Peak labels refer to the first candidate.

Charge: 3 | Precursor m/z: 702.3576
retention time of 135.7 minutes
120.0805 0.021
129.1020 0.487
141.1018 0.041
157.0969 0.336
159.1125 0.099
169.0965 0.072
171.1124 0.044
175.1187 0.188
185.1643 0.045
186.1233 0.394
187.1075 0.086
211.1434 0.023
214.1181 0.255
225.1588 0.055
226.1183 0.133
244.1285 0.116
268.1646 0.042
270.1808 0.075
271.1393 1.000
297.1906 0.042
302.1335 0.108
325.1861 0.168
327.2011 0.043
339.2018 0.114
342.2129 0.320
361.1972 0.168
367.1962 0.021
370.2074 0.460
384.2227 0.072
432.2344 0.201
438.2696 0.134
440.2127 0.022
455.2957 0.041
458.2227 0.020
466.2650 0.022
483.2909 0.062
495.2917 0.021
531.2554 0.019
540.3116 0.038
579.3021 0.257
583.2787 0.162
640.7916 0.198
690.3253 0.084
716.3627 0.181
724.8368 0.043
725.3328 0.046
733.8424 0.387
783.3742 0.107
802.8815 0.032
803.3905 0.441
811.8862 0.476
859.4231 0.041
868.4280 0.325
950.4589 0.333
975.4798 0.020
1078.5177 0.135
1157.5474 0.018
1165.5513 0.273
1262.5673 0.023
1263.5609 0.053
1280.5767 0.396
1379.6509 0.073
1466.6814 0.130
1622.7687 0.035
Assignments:
- 120.0805: Imm-F
- 129.1020: a2+
- 157.0969: b2+
- 159.1125: internal-VS-CO
- 169.0965: internal-VS-H2O
- 171.1124: internal-IG
- 175.1187: y1+
- 186.1233: internal-VN-CO
- 187.1075: internal-VS
- 214.1181: internal-VN
- 226.1183: internal-GVS-H2O
- 244.1285: internal-GVS
- 270.1808: internal-VIG
- 271.1393: b3+
- 302.1335: internal-SVD
- 327.2011: internal-NVI
- 342.2129: a4+
- 361.1972: y2+
- 370.2074: b4+
- 384.2227: internal-NVIG
- 432.2344: y3+
- 455.2957: a5+
- 466.2650: b5-NH3+
- 483.2909: b5+
- 531.2554: y8-NH3++
- 540.3116: b6+
- 579.3021: y4+
- 583.2787: y9++
- 640.7916: y10++
- 690.3253: y11++
- 716.3627: y5+
- 724.8368: y12-H2O++
- 725.3328: y12-NH3++
- 733.8424: y12++
- 783.3742: y13++
- 802.8815: y14-H2O++
- 803.3905: y6+
- 811.8862: y14++
- 859.4231: y15-H2O++
- 868.4280: y15++
- 950.4589: y7+
- 1078.5177: y8+
- 1165.5513: y9+
- 1262.5673: y10-H2O+
- 1263.5609: y10-NH3+
- 1280.5767: y10+
- 1379.6509: y11+
- 1466.6814: y12+
- 1622.7687: y14+
Proposed sequence: GVNVIGVSVDSQFSHFAWR (high, 99%)
Elemental formula: C96H141N27O27
Monoisotopic mass: 2104.0490 Da
Intensity explained: 92%
Cleavages seen: 17 of 18
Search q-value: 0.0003
Precursor neutral mass: 2104.051 Da
Order not fixed by the main ion series: G1-V2

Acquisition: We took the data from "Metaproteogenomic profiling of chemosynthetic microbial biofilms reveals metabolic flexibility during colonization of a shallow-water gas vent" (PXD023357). Experimental condition: organism: microbial mat metagenome (Epsilon- and Gammaproteobacteria); material: filamentous microbial biofilm; setting: shallow-water marine gas vent, about 3 m depth; extract: total protein, Laemmli buffer and urea, in-gel trypsin digest; method: label-free nanoLC-MS/MS, C18, Q Exactive HF, data-dependent acquisition. Digestion was done with trypsin.